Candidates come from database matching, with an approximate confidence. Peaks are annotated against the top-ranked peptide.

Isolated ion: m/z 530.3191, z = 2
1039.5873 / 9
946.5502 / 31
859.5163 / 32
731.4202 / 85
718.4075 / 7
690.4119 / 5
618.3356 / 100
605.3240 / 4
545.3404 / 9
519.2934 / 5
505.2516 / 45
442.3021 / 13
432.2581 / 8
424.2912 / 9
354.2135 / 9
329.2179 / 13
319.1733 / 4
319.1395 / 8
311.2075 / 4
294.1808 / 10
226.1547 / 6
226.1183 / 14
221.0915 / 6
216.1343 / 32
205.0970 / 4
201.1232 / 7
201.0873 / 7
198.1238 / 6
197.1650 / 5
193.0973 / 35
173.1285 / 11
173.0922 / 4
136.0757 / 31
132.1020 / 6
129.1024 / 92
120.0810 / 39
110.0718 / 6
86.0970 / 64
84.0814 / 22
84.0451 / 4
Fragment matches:
* 205.0970 = y1 +W
* 505.2516 = y4 +GSR
* 618.3356 = y5 +L
* 731.4202 = y6 +I
* 859.5163 = y7 +K
* 946.5502 = y8 +S
* 201.1232 = b2 +IS
* 329.2179 = b3 +K
* 442.3021 = b4 +I
* 311.2075 = b3-H2O
* 424.2912 = b4-H2O
* 173.1285 = a2
* 198.1238 = internal-SK-H2O
* 216.1343 = internal-SK
* 84.0814 = imm. K-NH3
* 86.0970 = imm. L/I
Peptide: ISKILGSRW
Conf.: firm
Calculated mass: 1058.6237 Da
Precursor error: -0.0 ppm

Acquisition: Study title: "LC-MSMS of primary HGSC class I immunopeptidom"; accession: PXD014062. The sample material stems from Homo sapiens. Sample details: material: ovarian tumor tissue; clinical group: high-grade serous ovarian carcinoma; extract: MHC class I immunoprecipitated peptides (W6/32). Keep in mind that nobody digested this sample with a protease before measuring it. Spectrometer: Q Exactive HF.